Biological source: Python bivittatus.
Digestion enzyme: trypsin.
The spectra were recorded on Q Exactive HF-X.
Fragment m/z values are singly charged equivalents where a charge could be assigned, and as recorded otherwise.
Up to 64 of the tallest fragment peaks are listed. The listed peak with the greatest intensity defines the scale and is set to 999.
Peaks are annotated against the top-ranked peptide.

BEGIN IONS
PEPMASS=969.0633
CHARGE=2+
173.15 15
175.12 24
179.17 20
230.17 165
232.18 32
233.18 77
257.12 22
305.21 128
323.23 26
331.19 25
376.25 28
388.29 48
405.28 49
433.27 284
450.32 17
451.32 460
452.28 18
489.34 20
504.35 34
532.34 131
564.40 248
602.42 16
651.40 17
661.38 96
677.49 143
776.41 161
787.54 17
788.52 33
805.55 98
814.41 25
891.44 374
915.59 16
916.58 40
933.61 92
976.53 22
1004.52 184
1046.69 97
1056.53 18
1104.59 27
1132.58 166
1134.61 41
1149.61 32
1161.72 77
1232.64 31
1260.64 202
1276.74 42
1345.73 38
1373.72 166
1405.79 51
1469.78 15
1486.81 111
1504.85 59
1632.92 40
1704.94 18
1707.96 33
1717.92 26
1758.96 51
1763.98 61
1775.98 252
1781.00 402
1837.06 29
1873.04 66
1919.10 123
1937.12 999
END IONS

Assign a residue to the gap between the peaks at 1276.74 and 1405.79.
The spacing of 129.05 matches glutamate (E), whose residue mass is 129.04.

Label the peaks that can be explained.
y1 +K(+304.21): 451.32
y2 +L: 564.40
y3 +L: 677.49
y4 +Q: 805.55
y5 +Q: 933.61
y6 +I: 1046.69
y7 +D: 1161.72
y8 +D: 1276.74
y9 +E: 1405.79
y10 +V: 1504.85
b1 +(+304.21)-Q: 433.27
b2 +V: 532.34
b3 +E: 661.38
b4 +D: 776.41
b5 +D: 891.44
b6 +I: 1004.52
b7 +Q: 1132.58
b8 +Q: 1260.64
b9 +L: 1373.72
b10 +L: 1486.81
y4-H2O: 787.54
y4-NH3: 788.52
y5-NH3: 916.58
b10-NH3: 1469.78
a1: 405.28
a2: 504.35
a6: 976.53
a7: 1104.59
a8: 1232.64
a9: 1345.73
precursor: 1937.12
QQ internal: 257.12
tag ion: 305.21

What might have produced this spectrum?
#1 (+304.21)-QVEDDIQQLLK(+304.21) 0.99

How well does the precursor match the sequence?
A theoretical m/z of 969.0636 puts the error at -0.3 ppm.

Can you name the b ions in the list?
b1, b2, b3, b4, b5, b6, b7, b8, b9 and b10.

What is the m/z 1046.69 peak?
Ion y6 is the peak at m/z 1046.69: the last 6 residues (IQQLLK), charge 1+.

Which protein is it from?
26S proteasome regulatory subunit 7 (PSMC2, A0A9F5IZ34), residues 49 to 59.